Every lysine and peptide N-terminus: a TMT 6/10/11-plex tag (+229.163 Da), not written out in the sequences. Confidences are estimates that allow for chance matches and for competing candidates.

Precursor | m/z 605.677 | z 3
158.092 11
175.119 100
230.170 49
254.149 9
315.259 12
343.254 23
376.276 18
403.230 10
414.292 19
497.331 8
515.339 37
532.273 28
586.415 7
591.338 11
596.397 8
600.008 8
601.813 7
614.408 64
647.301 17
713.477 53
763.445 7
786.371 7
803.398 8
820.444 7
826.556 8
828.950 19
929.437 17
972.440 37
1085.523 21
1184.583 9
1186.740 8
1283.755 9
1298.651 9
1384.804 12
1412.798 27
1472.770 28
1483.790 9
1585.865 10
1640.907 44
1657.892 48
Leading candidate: LATVVIGERDELDR - 0.99
Chemical formula: C75[13C]4H136N21[15N]O26
Calculated mass: 1814.0101 Da
Bond coverage: 12 of 13
Protein's organism: Canis lupus
Precursor neutral mass: 1814.009 Da
Order not fixed by the main ion series: G7-E8
Peak labels: 175.119 (y1), 614.408 (b4), 713.477 (b5), 230.170 (intact tag), 1640.907 (b13), 972.440 (y8-NH3), 515.339 (b3), 1472.770 (y13), 532.273 (y4), 1412.798 (b11), 343.254 (b1), 1085.523 (y9-NH3), 414.292 (b2), 647.301 (y5), 1384.804 (a11), 315.259 (a1), 158.092 (y1-NH3), 403.230 (y3), 1184.583 (y10-NH3), 1283.755 (b10), 826.556 (b6), 600.008 (precursor-NH3(3+)), 803.398 (y6), 596.397 (b4-H2O), 497.331 (b3-H2O), 786.371 (y6-NH3), 586.415 (a4), 763.445 (b12(2+))

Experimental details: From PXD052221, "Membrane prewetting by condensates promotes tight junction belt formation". The biological material was derived from Canis lupus familiaris. The proteins had been digested by trypsin. Data were collected on Orbitrap Fusion Lumos.